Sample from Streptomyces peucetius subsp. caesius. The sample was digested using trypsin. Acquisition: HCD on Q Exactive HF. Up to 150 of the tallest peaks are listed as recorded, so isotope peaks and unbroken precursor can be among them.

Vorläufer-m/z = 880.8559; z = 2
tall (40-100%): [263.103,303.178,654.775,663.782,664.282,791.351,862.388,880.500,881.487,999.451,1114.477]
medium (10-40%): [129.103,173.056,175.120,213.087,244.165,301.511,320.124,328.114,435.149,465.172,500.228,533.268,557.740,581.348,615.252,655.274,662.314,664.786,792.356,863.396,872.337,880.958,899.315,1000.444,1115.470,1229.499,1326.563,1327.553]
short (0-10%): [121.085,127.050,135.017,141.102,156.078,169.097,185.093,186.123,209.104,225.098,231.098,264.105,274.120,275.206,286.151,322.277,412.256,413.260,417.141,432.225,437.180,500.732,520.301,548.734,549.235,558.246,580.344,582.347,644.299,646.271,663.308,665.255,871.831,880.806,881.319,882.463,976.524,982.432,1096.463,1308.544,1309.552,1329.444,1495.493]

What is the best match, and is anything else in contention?
GDFDPDDHAEETEQR (confidence 0.99)

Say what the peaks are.
173.056 b2, 175.120 y1, 185.093 DP-CO internal, 209.104 HA internal, 213.087 DP internal, 231.098 ET internal, 263.103 DF internal, 264.105 DF internal iso1, 286.151 y2-NH3, 303.178 y2, 320.124 b3, 328.114 DPD internal, 417.141 b4-H2O, 432.225 y3, 435.149 b4, 465.172 PDDH internal, 500.228 y8(2+), 500.732 y8(2+) iso1, 533.268 y4, 548.734 y9-H2O(2+), 549.235 y9-H2O(2+) iso1, 557.740 y9(2+), 558.246 y9(2+) iso1, 615.252 y10(2+), 644.299 y5-H2O, 654.775 y11-H2O(2+), 655.274 y11-H2O(2+) iso1, 662.314 y5, 663.782 y11(2+), 664.282 y11(2+) iso1, 664.786 y11(2+) iso2, 665.255 b12(2+), 791.351 y6, 792.356 y6 iso1, 862.388 y7, 863.396 y7 iso1, 872.337 precursor-NH3(2+), 899.315 b8, 982.432 y8-NH3, 999.451 y8, 1096.463 y9-H2O, 1114.477 y9, 1115.470 y9 iso1, 1229.499 y10, 1308.544 y11-H2O, 1309.552 y11-NH3, 1326.563 y11

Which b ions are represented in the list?
b2, b3, b4, b8 and b12.

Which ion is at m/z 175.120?
m/z 175.120 corresponds to y1, i.e. the last residue (R), charge 1+.